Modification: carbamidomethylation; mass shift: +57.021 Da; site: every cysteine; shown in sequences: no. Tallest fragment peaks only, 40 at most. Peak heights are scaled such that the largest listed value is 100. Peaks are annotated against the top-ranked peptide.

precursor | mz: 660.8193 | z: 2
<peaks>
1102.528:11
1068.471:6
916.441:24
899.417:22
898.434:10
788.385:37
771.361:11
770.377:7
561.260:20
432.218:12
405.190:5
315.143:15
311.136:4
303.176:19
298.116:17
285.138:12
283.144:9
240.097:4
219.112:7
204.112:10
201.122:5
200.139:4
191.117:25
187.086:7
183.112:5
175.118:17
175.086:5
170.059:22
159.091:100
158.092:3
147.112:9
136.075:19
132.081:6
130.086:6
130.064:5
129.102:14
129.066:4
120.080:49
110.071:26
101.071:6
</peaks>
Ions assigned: Q immonium at 101.07; F immonium at 120.08; y_1-NH3 at 158.09; W immonium at 159.09; y_1 at 175.12; a_2 at 191.12; b_2 at 219.11; y_2 at 303.18; int WQ at 315.14; b_3 at 405.19; y_3 at 432.22; y_4 at 561.26; y_6-H2O at 770.38; y_6-NH3 at 771.36; y_6 at 788.39; y_7-H2O at 898.43; y_7-NH3 at 899.42; y_7 at 916.44; y_8 at 1102.53
Peptide candidates:
1. AFWQQVEEQR, probability 0.99
Calculated monoisotopic mass: 1319.6258 Da
Error: -1.4 ppm
Cleavages seen: 7 of 9
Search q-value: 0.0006
Stretches of unproven order: A1-F2, Q5-V6

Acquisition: Proteolysis was carried out with trypsin. Acquired on Q Exactive. These are deconvoluted peaks, so an ion of higher charge, the precursor included, can appear at its 1+ m/z.